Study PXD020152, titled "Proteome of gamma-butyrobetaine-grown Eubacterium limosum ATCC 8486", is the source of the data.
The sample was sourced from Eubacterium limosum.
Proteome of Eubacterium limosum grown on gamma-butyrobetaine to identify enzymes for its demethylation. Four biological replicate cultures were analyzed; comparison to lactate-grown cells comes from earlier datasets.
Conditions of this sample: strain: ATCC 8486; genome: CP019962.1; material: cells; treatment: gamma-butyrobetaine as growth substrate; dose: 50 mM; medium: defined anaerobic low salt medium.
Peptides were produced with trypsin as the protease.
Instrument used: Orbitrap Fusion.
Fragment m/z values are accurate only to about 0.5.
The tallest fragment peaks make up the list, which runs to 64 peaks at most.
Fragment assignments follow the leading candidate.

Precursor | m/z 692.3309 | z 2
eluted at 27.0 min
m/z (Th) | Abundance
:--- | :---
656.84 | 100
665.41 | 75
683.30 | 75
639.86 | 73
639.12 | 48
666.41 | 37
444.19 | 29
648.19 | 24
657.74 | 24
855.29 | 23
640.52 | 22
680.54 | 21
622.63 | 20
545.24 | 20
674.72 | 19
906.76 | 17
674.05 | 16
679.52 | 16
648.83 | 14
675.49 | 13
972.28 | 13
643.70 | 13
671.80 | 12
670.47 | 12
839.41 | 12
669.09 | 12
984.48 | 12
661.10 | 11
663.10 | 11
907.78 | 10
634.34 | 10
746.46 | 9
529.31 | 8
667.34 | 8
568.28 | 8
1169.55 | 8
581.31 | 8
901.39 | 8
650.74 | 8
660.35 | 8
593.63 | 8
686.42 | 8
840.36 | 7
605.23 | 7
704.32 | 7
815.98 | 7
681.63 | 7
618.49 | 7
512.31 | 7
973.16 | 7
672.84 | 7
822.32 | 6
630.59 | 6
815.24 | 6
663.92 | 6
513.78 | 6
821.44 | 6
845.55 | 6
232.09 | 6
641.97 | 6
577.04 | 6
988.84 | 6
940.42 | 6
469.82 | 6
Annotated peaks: 232.09 = y2 +GR, 444.19 = y4 +PN[Deamidated], 545.24 = y5 +T, 855.29 = y7 +YF, 984.48 = y8 +E, 1169.55 = y10 +NA, 529.31 = b5, 839.41 = b7 +YF, 940.42 = b8 +T, 512.31 = b5-NH3, 821.44 = b7-H2O, 822.32 = b7-NH3, 683.30 = prec-H2O++, 840.36 = b7 isotope
Best hit: LTNAEYFTPN[Deamidated]GR (prob. 95%)
Modified residues: deamidation on N10
Calculated monoisotopic mass: 1382.6466 Da
Precursor error: +0.4 ppm
Explained intensity: 22%
Bond coverage: 6 of 11
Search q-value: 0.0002
Order not fixed by the main ion series: L1-T2, N3-A4, Y6-F7, P9-N10, G11-R12